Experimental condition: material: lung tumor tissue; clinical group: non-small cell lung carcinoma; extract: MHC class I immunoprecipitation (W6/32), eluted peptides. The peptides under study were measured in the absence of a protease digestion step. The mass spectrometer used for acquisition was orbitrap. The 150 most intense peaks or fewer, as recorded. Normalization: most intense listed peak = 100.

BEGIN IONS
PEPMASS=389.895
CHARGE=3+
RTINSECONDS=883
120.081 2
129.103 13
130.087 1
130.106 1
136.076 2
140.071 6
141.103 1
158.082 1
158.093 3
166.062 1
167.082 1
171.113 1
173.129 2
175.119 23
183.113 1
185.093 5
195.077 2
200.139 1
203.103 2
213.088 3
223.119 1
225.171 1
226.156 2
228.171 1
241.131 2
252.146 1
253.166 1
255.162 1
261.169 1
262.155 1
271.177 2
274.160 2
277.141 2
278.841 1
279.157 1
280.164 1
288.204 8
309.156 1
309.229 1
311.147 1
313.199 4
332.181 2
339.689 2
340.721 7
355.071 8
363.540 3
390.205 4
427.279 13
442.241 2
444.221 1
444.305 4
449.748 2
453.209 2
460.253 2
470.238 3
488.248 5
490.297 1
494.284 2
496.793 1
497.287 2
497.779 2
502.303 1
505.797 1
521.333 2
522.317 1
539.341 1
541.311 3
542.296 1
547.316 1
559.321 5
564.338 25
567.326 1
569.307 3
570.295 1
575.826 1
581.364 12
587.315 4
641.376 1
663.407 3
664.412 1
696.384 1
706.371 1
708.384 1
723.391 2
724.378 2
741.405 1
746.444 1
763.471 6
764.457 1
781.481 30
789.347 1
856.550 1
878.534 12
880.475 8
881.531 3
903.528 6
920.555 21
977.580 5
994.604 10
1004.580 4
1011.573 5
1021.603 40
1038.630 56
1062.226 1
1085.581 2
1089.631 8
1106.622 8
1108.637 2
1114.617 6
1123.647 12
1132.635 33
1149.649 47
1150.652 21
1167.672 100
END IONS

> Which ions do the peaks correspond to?
175.119 y1 | 288.204 y2 | 444.305 y3 | 581.364 y4 | 340.721 y5(2+) | 781.481 y6 | 313.199 y7(3+) | 1038.630 y8 | 488.248 b4 | 587.315 b5 | 724.378 b6 | 880.475 b7 | 497.287 b8(2+) | 158.093 y1-NH3 | 271.177 y2-NH3 | 427.279 y3-NH3 | 564.338 y4-NH3 | 663.407 y5-NH3 | 763.471 y6-H2O | 764.457 y6-NH3 | 920.555 y7-NH3 | 1021.603 y8-NH3 | 213.088 b2-H2O | 470.238 b4-H2O | 569.307 b5-H2O | 570.295 b5-NH3 | 706.371 b6-H2O | 203.103 a2 | 460.253 a4 | 559.321 a5 | 696.384 a6 | 1167.672 precursor | 494.284 int(RTVH) | 664.412 y5-NH3 isotope

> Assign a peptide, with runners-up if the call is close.
1) ETRTVHRLR [high, 99%]